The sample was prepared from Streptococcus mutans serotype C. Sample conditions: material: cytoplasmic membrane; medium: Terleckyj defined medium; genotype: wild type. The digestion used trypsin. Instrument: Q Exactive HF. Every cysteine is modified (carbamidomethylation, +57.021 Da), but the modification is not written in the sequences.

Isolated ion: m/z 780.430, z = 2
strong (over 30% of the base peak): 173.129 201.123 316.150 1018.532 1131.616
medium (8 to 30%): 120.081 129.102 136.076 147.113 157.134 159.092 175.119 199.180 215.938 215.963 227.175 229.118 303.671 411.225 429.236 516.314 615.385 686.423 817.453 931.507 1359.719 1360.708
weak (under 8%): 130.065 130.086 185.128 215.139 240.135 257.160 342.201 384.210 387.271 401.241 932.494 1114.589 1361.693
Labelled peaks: y1 (175.119); y3 (387.271); y4 (516.314); y5 (615.385); y6 (686.423); y7 (817.453); y8 (931.507); y9 (1018.532); y10 (1131.616); y12 (1359.719); b2 (201.123); b3 (316.150); b4 (429.236); y2-NH3 (257.160); y10-NH3 (1114.589); b4-H2O (411.225); a2 (173.129); a4 (401.241); LL-CO internal (199.180); LL internal (227.175); LN(deam) internal (229.118); LN(deam)L internal (342.201)
Putative peptide: SLN(deam)LLSNMAVEIVR
Confidence in the match: 99%
Not ruled out: -
Calculated mass: 1558.8389 Da
Cleavages seen: 11 of 13
Protein: DNA primase (dnaG, Q8DUS6)
Precursor neutral mass: 1558.845 Da
Order taken from the database: S1-L2, I12-V13